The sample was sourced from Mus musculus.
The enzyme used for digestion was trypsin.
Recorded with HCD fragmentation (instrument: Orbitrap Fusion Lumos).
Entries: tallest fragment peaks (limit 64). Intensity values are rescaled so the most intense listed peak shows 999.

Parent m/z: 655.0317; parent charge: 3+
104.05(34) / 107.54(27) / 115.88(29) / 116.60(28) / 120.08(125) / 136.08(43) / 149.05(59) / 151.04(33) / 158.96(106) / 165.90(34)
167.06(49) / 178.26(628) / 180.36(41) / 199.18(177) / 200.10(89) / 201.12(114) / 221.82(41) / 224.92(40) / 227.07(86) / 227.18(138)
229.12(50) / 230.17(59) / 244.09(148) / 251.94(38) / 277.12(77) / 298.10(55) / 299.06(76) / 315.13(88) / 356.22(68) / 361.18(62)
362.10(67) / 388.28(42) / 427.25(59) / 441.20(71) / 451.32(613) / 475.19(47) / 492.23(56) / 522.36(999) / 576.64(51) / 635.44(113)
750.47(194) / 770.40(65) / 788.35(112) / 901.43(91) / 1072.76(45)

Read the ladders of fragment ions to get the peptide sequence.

The precursor sits at m/z 655.0317 with charge 3+, so the neutral mass is 1962.073 Da.

y ions, from the C-terminus, starting at water plus a proton (19.018):
y1 451.32: +432.30 = K(+304.21)
y2 522.36: +71.04 = A
y3 635.44: +113.08 = L/I
y4 750.47: +115.03 = D
Difference between MH+ and the last y ion: 1212.61 = an unread stretch

b series (read from the N-terminus; start 1.007, a proton):
b2 227.18: +226.17 = tentatively L/I + L/I
b3 356.22: +129.04 = E
b4 427.25: +71.03 = A
b ion 770.40: +343.15 = an unread stretch
b ion 901.43: +131.03 = M

From b 901.43, y 750.47 and the neutral mass: 312.19 = tentatively R + R

Combined: [226.17]EA[343.15]M[312.19]DLAK[TMTpro]. These steps give only the mass of each gap. Mass does not tell L from I, so L stands for either.

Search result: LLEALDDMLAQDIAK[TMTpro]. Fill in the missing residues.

226.17: LL, 226.168 by calculation
343.15: LDD, 343.138 by calculation
312.19: LAQ, 312.180 by calculation
Calculated mass 1962.067 Da; observed 1962.073 Da.

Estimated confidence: near certain, 99%
Peaks accounted for: {"451.32": "y1+", "522.36": "y2+", "635.44": "y3+", "750.47": "y4+", "227.18": "b2+", "356.22": "b3+", "427.25": "b4+", "770.40": "b7+", "901.43": "b8+", "199.18": "a2+", "200.10": "internal AQ", "201.12": "internal LD-CO", "229.12": "internal LD", "244.09": "internal QD", "315.13": "internal AQD", "362.10": "internal DDM", "475.19": "internal LDDM", "104.05": "immonium M"}